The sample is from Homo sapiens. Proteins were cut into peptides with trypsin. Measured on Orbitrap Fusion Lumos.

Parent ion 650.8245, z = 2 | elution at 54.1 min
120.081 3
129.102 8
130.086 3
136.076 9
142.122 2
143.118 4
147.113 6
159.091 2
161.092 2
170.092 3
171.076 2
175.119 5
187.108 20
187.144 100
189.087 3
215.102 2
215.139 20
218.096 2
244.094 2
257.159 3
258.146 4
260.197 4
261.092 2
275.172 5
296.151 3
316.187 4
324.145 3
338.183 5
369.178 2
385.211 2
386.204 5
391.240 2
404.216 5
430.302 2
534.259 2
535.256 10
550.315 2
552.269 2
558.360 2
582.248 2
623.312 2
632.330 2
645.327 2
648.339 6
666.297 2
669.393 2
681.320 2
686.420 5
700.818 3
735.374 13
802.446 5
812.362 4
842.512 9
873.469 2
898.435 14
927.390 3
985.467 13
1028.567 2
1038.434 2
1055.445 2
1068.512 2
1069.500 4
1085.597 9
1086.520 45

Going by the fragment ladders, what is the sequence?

For the precursor at m/z 650.8245 in charge state 2+, the neutral mass is 1299.634 Da.

y series from the C-terminal end, starting value H2O + H+ (19.018):
y1 147.113: +128.095 = K
y2 275.172: +128.059 = Q
y3 404.216: +129.044 = E
y4 535.256: +131.040 = M
y5 648.339: +113.083 = L/I
y6 735.374: +87.035 = S
y7 898.435: +163.061 = Y
y8 985.467: +87.032 = S
y9 1086.520: +101.053 = T
Delta mass, final y ion to intact peptide (MH+): 214.12 = a gap consistent with L/I + T

b ladder as read from the N-terminus, with a proton (1.007) as the base:
b2 215.139: +214.132 = a gap consistent with L/I + T
b3 316.187: +101.048 = T

These steps get as far as (214.132 Da)TSYSLMEQK, leaving the gaps open. I and L are not distinguished.

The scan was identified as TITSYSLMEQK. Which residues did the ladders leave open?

214.132 = TI (calculated 214.132)
The peptide's calculated mass is 1299.638 Da.

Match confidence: firm, 99%
Interpreted peaks: y1+ 147.11, y2+ 275.17, y3+ 404.22, y4+ 535.26, y5+ 648.34, y6+ 735.37, y7+ 898.44, y8+ 985.47, y9+ 1086.52, b2+ 215.14, b3+ 316.19, y1-H2O+ 129.10, y1-NH3+ 130.09, y2-H2O+ 257.16, y2-NH3+ 258.15, y3-H2O+ 386.20, y9-H2O+ 1068.51, b4-H2O+ 385.21, a2+ 187.14, internal TS-CO 161.09, internal TS-H2O 171.08, internal TS 189.09, internal ME 261.09, Imm-Y 136.08